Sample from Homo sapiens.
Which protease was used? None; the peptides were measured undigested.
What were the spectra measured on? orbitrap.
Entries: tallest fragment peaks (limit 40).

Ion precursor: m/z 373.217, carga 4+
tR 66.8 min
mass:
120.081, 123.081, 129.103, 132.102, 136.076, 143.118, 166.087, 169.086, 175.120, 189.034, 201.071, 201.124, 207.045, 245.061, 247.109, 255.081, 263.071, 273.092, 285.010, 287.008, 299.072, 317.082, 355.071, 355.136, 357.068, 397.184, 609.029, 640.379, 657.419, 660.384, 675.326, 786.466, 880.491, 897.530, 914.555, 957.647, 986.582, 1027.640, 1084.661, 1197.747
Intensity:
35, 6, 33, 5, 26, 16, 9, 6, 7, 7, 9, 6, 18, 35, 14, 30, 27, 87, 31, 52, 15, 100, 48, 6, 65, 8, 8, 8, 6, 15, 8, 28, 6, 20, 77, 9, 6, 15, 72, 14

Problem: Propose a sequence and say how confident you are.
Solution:
* EYLGLKENIRVR (very high, 99%)

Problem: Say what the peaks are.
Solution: imm(Y) 136.076, y1 175.120, y5 657.419, y6 786.466, y7-NH3 897.530, y7 914.555, y8 1027.640, y9 1084.661, y10 1197.747